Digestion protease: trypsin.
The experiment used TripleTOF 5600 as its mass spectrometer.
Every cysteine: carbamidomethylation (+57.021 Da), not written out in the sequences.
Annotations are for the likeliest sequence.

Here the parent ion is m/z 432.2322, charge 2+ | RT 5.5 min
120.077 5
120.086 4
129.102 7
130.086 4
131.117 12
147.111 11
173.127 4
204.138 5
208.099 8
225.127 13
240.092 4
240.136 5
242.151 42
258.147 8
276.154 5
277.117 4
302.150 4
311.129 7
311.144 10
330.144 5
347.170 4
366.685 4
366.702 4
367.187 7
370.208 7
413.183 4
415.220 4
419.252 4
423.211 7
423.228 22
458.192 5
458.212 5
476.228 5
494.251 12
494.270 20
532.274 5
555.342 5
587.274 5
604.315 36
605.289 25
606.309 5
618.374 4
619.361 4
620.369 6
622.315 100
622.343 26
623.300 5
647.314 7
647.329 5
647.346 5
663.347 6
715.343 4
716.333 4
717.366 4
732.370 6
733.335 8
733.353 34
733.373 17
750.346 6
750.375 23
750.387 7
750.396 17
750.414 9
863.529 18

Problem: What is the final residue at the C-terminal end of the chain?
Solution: Lysine (K)

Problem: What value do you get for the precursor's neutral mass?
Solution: The m/z less the proton mass (1.00728), all multiplied by 2, is 862.450 Da.

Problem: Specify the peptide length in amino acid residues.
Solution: Number of residues: 7.

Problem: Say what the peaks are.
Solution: 147.111 = y1; 276.154 = y2; 423.228 = y3; 494.270 = y4; 622.315 = y5; 750.375 = y6; 242.151 = b2; 370.208 = b3; 717.366 = b6; 129.102 = y1-H2O; 130.086 = y1-NH3; 258.147 = y2-H2O; 604.315 = y5-H2O; 605.289 = y5-NH3; 732.370 = y6-H2O; 733.353 = y6-NH3; 366.685 = y6-H2O^2; 225.127 = b2-NH3; 277.117 = internal-FE; 347.170 = internal-QAF

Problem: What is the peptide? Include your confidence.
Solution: LQQAFEK
How sure: 0.90